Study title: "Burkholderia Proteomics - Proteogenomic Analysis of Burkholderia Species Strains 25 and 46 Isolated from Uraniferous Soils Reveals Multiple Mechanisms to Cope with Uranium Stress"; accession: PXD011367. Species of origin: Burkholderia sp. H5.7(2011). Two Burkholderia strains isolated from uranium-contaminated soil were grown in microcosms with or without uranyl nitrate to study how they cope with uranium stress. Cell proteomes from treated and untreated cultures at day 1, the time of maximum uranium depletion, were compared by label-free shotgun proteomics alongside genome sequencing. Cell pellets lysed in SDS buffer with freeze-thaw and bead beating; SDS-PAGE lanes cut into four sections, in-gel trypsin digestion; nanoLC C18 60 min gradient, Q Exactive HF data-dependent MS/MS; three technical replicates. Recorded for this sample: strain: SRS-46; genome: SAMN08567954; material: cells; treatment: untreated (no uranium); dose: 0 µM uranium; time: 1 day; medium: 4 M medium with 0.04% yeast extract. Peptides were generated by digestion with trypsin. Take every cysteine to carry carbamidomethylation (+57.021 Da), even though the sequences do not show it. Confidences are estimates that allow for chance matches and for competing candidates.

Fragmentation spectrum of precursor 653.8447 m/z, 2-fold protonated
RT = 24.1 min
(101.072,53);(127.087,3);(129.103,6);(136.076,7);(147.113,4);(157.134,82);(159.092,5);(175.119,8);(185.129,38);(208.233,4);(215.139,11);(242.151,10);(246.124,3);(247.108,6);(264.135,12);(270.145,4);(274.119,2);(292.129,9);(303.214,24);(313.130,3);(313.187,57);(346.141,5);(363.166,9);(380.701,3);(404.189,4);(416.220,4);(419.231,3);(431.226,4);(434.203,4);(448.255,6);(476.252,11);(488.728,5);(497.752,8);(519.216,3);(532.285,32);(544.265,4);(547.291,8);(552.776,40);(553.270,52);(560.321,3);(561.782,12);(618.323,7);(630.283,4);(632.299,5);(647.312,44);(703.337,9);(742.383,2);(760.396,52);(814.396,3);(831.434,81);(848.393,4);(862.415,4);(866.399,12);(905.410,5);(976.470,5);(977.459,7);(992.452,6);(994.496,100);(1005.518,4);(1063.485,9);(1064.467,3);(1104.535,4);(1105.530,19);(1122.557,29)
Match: AIQYAIDNDRK (99%)
Mods: none; Formula: C56H91N17O19; Calculated mass: 1305.6677 Da; Error: +5.5 ppm; Bonds covered: 9 of 10; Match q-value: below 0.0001; Observed mass: 1305.675 Da; Stretches of unproven order: N8-D9
Peaks accounted for: y1 +K at 147.113; y2 +R at 303.214; y4 +ND at 532.285; y5 +D at 647.312; y6 +I at 760.396; y6^2 at 380.701; y7 +A at 831.434; y7^2 at 416.220; y8 +Y at 994.496; y8^2 at 497.752; y9 +Q at 1122.557; y9^2 at 561.782; y10^2 +I at 618.323; b2 +AI at 185.129; b3 +Q at 313.187; b4 +Y at 476.252; b5 +A at 547.291; y1-H2O at 129.103; y5-NH3 at 630.283; y6-H2O at 742.383; y9-NH3 at 1105.530; y9-H2O^2 at 552.776; y9-NH3^2 at 553.270; a2 at 157.134; a4 at 448.255; int. IQ at 242.151; int. QY-CO at 264.135; int. QY at 292.129; int. QYA at 363.166; immonium Q at 101.072; immonium Y at 136.076